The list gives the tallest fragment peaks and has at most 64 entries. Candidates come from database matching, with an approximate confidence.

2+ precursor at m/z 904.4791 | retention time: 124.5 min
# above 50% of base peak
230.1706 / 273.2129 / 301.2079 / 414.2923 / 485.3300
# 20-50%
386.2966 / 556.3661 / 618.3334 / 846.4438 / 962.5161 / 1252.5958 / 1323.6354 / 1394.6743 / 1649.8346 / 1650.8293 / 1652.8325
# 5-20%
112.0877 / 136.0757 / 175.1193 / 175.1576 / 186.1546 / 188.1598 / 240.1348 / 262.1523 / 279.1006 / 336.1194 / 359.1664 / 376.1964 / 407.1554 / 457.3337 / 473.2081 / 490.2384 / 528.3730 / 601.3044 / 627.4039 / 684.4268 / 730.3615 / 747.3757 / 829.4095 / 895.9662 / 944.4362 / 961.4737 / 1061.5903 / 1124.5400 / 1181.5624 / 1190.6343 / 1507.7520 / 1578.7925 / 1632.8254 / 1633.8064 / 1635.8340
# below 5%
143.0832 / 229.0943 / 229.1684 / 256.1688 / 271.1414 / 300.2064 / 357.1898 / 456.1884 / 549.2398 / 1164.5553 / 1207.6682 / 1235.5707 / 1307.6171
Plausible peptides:
1) ALAAAGYDVEK[+229.1629]NNSR 55%
2) something else 45%
Observed mass: 1806.944 Da
Interpreted peaks: 175.1193 [y1] | 262.1523 [y2] | 376.1964 [y3] | 490.2384 [y4] | 1190.6343 [y8] | 256.1688 [b3] | 618.3334 [b7] | 961.4737 [b10] | 359.1664 [y3-NH3] | 473.2081 [y4-NH3] | 895.9662 [prec-NH3(2+)] | 112.0877 [imm. R-NH3] | 136.0757 [imm. Y] | 230.1706 [whole tag]

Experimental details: The biological material was derived from Mus musculus. 4xS1m aptamer RNA affinity pulldown from cryomilled lysates, RNase A elution, reduction/alkylation, trypsin digestion, C18 desalting, TMT 6plex labelling; nano-UPLC C18 180 min gradient, Orbitrap Elite data-dependent top-15 HCD. Sample details: strain: C3H/10T1/2; material: cell lysate; extract: 4xS1m aptamer RNA pulldown, RNase A eluate. The digestion used trypsin. Acquisition details: instrument LTQ Orbitrap Elite, fragmentation HCD.